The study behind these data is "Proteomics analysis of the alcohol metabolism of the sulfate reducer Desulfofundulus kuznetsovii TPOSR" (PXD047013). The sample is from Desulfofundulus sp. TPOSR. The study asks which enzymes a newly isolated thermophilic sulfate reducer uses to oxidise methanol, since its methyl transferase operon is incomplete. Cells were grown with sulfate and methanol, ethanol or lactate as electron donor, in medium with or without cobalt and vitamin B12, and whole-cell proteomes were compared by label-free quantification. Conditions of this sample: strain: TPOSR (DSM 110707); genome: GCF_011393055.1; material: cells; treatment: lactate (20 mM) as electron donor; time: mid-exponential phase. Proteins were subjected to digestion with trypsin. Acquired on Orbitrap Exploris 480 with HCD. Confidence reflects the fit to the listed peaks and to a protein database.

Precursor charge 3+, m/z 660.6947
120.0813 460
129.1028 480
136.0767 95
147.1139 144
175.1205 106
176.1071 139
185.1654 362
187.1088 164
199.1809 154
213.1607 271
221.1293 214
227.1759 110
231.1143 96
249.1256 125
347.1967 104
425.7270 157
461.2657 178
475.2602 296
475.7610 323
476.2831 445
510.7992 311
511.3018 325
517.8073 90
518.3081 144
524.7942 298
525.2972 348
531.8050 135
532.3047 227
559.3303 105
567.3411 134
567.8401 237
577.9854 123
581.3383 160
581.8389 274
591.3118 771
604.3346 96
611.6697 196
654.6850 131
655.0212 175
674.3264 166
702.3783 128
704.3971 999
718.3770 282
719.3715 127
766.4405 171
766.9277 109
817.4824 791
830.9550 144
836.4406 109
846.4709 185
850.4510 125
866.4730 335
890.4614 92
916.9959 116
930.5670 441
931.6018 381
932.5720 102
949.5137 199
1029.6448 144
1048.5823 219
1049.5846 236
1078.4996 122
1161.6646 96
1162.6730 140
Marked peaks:
| m/z | ion |
|---|---|
| 147.1139 | y1 +K |
| 347.1967 | y3 +AE |
| 604.3346 | y6 +SGI |
| 718.3770 | y7 +N |
| 846.4709 | y8 +K |
| 702.3783 | y13(2+) |
| 766.4405 | y14(2+) +K |
| 830.9550 | y15(2+) +E |
| 866.4730 | y16(2+) +A |
| 577.9854 | y16(3+) |
| 916.9959 | y17(2+) +T |
| 611.6697 | y17(3+) |
| 249.1256 | b2 +FT |
| 890.4614 | b8 |
| 129.1028 | y1-H2O |
| 231.1143 | b2-H2O |
| 221.1293 | a2 |
| 654.6850 | precursor-H2O(3+) |
| 655.0212 | precursor-NH3(3+) |
| 120.0813 | Imm-F |
Peptide candidates:
* FTAEKIAEMLKNSGIAEK [90%]
Theoretical neutral mass: 1979.0398 Da
Mass error: +11.4 ppm
Bond coverage: 11 of 17
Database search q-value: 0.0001
Source protein: CO-methylating acetyl-CoA synthase corrinoid iron-sulfur protein large subunit (SAMN02745219_00979, A0A1M6DNA6)
Observed mass: 1979.062 Da
Residues whose order the peaks leave open: I6-E8, M9-L10, S13-I15, A16-E17